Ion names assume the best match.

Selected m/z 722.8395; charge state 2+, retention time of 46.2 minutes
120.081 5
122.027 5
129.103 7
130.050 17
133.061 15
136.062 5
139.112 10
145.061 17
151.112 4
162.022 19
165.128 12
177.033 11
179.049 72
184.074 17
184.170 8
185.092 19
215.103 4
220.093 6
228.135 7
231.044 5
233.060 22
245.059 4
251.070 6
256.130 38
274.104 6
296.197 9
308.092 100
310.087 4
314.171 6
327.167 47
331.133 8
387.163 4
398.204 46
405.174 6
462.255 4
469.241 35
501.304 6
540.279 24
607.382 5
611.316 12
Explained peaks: y1 +N = 133.061, y2 +S = 220.093, y4 +QG = 405.174, b2 +[Acetyl]-AA = 185.092, b3 +A = 256.130, b4 +A = 327.167, b5 +A = 398.204, b6 +A = 469.241, b7 +A = 540.279, b8 +A = 611.316, y4-H2O = 387.163, a3 = 228.135
Peptide: [Acetyl]-AAAAAAAAATEQQGSN
Est. probability: 99%
Modifications: acetylation on the N-terminus
Calculated monoisotopic mass: 1443.6590 Da
Matched intensity: 39%
Cleavages seen: 10 of 15
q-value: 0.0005
Protein: Beta-sarcoglycan (Sgcb, P82349)
Residues: 2-17
Measured neutral mass: 1443.664 Da
Residues whose order the peaks leave open: A1-A2, A9-Q12, Q13-G14

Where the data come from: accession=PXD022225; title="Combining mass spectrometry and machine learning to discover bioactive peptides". Organism(s): Mus musculus. Sample conditions: material: liver; strain: C57BL/KS; genotype: Lepr db/+; health: lean control; time: age 15 weeks. The peptides were not produced by a protease digestion step. The peptide ions were fragmented by HCD.